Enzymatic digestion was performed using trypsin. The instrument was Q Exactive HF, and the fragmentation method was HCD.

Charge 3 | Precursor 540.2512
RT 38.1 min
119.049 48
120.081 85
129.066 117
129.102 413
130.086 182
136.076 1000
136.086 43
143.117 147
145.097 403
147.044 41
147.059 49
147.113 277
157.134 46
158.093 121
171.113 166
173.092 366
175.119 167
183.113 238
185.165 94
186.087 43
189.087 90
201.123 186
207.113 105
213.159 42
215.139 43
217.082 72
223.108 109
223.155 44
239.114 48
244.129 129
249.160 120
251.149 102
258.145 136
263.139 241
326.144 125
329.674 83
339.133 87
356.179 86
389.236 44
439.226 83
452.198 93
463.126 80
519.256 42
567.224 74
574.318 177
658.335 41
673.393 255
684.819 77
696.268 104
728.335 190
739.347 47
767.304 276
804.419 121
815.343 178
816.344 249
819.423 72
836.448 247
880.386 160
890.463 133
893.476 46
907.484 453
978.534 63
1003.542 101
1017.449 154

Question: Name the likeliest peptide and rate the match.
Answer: YSTHLHLAEDC(pam)MK, confident

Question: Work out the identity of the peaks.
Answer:
| m/z | ion |
|---|---|
| 147.113 | y1 |
| 452.198 | y3 |
| 567.224 | y4 |
| 696.268 | y5 |
| 767.304 | y6 |
| 880.386 | y7 |
| 1017.449 | y8 |
| 684.819 | y11++ |
| 728.335 | y12++ |
| 739.347 | b6 |
| 129.102 | y1-H2O |
| 130.086 | y1-NH3 |
| 223.108 | a2 |
| 326.144 | int STH |
| 439.226 | int STHL |
| 136.076 | imm Y |
Another precursor seems to contribute: TAAYVNAIEK (2+), giving b2 173.092, b3 244.129, y3 389.236, y5 574.318, b8 804.419, y7 836.448, y8 907.484